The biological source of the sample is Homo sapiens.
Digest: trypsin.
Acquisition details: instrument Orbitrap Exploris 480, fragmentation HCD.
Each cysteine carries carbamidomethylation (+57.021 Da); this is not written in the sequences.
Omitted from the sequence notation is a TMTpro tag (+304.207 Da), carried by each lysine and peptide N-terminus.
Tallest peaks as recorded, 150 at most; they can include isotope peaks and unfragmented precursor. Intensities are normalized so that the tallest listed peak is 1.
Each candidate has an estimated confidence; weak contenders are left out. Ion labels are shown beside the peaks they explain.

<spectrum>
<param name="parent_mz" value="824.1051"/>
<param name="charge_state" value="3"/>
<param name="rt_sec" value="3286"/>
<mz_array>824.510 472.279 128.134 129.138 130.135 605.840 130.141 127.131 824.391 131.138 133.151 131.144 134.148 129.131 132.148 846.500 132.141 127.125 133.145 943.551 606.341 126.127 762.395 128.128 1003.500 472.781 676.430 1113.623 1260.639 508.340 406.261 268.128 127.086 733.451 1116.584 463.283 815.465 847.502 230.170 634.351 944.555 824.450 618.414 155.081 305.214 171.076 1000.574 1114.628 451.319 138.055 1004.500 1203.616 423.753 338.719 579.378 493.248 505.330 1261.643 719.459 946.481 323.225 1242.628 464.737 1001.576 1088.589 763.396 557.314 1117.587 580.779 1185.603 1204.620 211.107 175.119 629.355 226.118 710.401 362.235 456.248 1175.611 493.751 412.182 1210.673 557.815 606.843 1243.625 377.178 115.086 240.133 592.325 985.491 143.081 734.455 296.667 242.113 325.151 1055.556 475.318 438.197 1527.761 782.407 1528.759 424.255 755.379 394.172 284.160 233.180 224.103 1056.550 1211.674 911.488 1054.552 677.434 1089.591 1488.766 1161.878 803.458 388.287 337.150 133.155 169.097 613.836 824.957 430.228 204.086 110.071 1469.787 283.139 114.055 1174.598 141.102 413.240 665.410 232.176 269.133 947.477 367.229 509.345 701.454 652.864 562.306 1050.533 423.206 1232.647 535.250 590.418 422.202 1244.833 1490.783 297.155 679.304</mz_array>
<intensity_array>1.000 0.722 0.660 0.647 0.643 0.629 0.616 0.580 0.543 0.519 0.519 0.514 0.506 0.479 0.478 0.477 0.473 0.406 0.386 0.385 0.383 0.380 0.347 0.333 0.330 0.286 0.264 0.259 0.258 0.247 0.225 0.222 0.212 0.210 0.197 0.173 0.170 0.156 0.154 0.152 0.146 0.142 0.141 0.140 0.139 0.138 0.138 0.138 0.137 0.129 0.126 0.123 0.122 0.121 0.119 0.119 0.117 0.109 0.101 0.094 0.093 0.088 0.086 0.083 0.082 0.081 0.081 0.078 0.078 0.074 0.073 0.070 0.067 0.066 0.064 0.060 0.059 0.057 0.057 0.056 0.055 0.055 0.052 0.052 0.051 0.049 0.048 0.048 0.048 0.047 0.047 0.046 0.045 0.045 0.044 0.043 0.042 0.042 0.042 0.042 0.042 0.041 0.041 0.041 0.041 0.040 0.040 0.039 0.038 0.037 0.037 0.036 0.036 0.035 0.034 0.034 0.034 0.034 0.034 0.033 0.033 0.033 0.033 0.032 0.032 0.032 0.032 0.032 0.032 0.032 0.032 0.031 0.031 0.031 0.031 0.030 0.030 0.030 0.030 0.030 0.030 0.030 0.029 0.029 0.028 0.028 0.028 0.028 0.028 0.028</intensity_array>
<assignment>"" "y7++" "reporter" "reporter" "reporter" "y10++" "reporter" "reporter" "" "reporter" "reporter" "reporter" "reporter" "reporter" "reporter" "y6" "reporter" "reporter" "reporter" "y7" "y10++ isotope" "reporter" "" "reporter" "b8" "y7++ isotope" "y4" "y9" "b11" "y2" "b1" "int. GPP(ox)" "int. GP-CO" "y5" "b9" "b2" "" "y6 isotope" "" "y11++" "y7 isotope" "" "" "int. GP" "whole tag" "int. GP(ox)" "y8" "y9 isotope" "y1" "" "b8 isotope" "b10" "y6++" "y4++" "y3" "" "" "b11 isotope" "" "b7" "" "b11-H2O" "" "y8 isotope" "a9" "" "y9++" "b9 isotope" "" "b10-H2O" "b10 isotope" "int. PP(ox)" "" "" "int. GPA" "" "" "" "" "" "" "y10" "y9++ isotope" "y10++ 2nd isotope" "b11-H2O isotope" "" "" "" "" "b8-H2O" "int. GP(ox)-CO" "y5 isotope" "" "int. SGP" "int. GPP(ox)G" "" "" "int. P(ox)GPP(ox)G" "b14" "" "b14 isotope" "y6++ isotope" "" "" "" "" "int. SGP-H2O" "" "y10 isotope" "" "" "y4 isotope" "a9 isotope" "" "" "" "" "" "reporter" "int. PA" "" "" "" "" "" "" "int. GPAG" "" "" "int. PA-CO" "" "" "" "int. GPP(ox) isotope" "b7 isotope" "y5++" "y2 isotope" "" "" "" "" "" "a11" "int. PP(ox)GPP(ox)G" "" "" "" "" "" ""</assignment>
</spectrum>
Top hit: TGP(ox)P(ox)GP(ox)SGISGPP(ox)GPP(ox)GPAGK (confidence 0.75)